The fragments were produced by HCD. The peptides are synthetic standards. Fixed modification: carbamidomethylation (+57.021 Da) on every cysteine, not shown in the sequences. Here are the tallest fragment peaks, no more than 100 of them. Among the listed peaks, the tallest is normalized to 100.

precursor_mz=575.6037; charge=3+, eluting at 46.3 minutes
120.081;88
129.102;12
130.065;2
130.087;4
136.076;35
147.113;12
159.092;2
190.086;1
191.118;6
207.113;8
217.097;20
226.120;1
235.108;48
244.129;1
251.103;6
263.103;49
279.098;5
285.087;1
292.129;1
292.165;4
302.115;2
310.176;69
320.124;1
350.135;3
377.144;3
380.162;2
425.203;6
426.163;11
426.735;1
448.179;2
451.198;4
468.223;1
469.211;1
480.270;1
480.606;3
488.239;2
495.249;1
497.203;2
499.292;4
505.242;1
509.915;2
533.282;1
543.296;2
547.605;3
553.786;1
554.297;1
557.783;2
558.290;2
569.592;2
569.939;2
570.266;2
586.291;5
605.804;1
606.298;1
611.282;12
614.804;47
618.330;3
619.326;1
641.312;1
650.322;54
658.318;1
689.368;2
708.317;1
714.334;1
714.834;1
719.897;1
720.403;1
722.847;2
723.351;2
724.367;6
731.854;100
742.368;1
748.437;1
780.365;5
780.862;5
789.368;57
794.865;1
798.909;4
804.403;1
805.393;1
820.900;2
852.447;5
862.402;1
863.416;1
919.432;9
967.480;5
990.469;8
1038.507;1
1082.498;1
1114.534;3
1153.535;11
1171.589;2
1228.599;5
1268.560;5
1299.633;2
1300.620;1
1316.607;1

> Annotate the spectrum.
mz,ion
147.113,y_1 +K
310.176,y_2 +Y
425.203,y_3 +D
611.282,y_4 +W
724.367,y_5 +I
426.735,y_6²⁺ +K
967.480,y_7 +D
557.783,y_8²⁺ +F
1171.589,y_9 +G
586.291,y_9²⁺
1228.599,y_10 +G
614.804,y_10²⁺
1299.633,y_11 +A
650.322,y_11²⁺
731.854,y_12²⁺ +Y
488.239,y_12³⁺
789.368,y_13²⁺ +D
263.103,b_2 +FD
426.163,b_3 +Y
497.203,b_4 +A
708.317,b_12²⁺
129.102,y_1-H2O
130.087,y_1-NH3
292.165,y_2-H2O
605.804,y_10-H2O²⁺
641.312,y_11-H2O²⁺
722.847,y_12-H2O²⁺
780.365,y_13-H2O²⁺
780.862,y_13-NH3²⁺
235.108,a_2
469.211,a_4
244.129,int DK
251.103,int DY-CO
279.098,int DY
292.129,int YAG
302.115,int WD
320.124,int GFD
350.135,int DYA
377.144,int GGFD
543.296,int DKIW
120.081,Imm-F
136.076,Imm-Y
159.092,Imm-W
558.290,y_8²⁺+i
723.351,y_12-H2O²⁺+i

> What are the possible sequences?
FDYAGGFDKIWDYK, probability 99%